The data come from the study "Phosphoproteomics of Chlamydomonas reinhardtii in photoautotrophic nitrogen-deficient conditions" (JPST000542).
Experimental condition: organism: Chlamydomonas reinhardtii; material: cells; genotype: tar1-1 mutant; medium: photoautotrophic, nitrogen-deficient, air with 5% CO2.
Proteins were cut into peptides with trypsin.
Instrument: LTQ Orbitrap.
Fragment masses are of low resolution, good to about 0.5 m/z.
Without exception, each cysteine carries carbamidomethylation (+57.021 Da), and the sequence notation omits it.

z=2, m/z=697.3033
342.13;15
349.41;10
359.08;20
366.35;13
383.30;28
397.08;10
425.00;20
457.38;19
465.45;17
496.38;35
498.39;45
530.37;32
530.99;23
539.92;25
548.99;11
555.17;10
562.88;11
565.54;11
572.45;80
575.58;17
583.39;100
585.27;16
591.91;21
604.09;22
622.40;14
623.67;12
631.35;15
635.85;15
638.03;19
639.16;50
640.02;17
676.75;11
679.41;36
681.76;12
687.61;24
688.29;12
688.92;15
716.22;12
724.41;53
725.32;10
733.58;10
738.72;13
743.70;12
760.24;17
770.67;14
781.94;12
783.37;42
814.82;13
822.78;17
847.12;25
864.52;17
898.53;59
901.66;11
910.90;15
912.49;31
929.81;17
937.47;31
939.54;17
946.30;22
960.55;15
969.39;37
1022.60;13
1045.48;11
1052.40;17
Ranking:
- (+42.01)-ADPVADINVDS(+79.97)R [99%]
Molecular formula: C54H89N16O25P
Calculated monoisotopic mass: 1392.5922 Da
Precursor error: -0.1 ppm
Share of listed intensity explained: 37%
Backbone bonds with an ion: 7 of 11
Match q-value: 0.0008
Peak assignments: 342.13 [y2], 457.38 [y3], 783.37 [y6], 898.53 [y7], 969.39 [y8], 583.39 [y10++], 496.38 [b5], 724.41 [b7], 937.47 [b9], 1052.40 [b10], 359.08 [y3-H3PO4], 572.45 [y5-H3PO4], 688.29 [parent-H2O++], 725.32 [b7 13C]